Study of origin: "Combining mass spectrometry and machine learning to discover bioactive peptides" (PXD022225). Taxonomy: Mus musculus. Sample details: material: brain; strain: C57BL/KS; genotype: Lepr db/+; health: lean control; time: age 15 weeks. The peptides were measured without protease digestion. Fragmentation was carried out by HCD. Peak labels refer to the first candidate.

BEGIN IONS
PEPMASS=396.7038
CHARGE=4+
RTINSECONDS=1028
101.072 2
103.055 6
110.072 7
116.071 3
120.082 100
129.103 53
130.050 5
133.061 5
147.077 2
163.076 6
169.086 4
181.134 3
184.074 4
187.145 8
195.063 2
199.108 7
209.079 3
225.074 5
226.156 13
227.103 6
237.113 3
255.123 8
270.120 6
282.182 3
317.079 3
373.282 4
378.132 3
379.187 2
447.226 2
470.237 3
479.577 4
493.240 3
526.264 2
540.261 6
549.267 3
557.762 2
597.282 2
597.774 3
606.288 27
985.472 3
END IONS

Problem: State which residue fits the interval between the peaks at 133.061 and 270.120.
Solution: That is a gap of 137.059, so it matches histidine (H) (residue mass 137.059).

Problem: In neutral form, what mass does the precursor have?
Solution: Result 1582.786 Da; calc: (m/z − 1.00728) × 4.

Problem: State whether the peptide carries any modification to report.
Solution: No.

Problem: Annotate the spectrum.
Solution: 133.061 y1 +N; 270.120 y2 +H; 470.237 y4 +SL; 985.472 y9; 493.240 y9^2+; 557.762 y10^2+ +E; 606.288 y11^2+ +P; 447.226 y12^3+ +K; 479.577 y13^3+ +P; 597.282 y11-H2O^2+; 597.774 y11-NH3^2+; 549.267 b10-NH3^2+; 199.108 int PE-CO; 226.156 int PK; 227.103 int PE; 101.072 imm. Q; 110.072 imm. H; 120.082 imm. F

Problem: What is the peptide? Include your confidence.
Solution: FPKPEGSQDKSLHN (0.99)

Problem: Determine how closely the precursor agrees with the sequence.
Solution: The computed m/z is 396.7008; the error is therefore +7.6 ppm.

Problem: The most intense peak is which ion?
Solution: The signal at m/z 120.082 corresponds to imm. F, namely the immonium ion of phenylalanine.

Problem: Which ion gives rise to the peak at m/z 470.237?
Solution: Assignment for m/z 470.237: y4, i.e. the last 4 residues (SLHN), charge 1+.

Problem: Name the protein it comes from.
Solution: Secretogranin-3 (Scg3, P47867), residues 23 to 36.